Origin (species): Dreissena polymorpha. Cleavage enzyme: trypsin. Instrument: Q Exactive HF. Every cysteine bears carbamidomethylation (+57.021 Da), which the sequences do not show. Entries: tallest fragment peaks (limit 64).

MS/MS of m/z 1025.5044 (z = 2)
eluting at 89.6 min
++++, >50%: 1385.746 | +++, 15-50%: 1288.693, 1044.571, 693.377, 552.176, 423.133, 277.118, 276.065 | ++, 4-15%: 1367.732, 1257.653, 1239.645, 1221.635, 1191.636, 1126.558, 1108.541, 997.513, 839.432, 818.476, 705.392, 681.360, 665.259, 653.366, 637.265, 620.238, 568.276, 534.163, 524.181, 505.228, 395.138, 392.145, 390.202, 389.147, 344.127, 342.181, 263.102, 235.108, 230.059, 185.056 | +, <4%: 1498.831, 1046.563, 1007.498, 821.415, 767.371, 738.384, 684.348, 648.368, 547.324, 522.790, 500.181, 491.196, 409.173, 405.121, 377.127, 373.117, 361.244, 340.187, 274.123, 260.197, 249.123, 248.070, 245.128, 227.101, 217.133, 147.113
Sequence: CDFELPPFPEIGTWTIK
Probability correct: 0.99
Mods: only the fixed ones | Theoretical neutral mass: 2048.9918 Da | Explained intensity: 83% | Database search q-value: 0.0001 | From protein: NTR domain-containing protein (DPMN_172131, A0A9D4E2J1) | Position in protein: 195-211 | Observed mass: 2048.994 Da | Order not fixed by the main ion series: C1-D2, P9-E10
Annotated peaks:
m/z 147.11: y1
m/z 217.13: int. PF-CO
m/z 227.10: int. PE
m/z 235.11: int. DF-CO
m/z 245.13: int. PF
m/z 248.07: a2
m/z 249.12: int. FE-CO
m/z 260.20: y2
m/z 263.10: int. DF
m/z 276.07: b2
m/z 277.12: int. FE
m/z 340.19: int. ELP
m/z 342.18: int. PPF
m/z 361.24: y3
m/z 390.20: int. FEL
m/z 392.15: int. DFE
m/z 395.14: a3
m/z 405.12: b3-H2O
m/z 423.13: b3
m/z 505.23: int. DFEL
m/z 522.79: y9++
m/z 524.18: a4
m/z 534.16: b4-H2O
m/z 547.32: y4
m/z 552.18: b4
m/z 568.28: int. PPFPE
m/z 637.27: a5
m/z 648.37: y5
m/z 665.26: b5
m/z 681.36: int. PPFPEI
m/z 693.38: y12++
m/z 705.39: y6
m/z 818.48: y7
m/z 1044.57: y9
m/z 1191.64: y10
m/z 1288.69: y11
m/z 1367.73: y12-H2O
m/z 1385.75: y12
m/z 1498.83: y13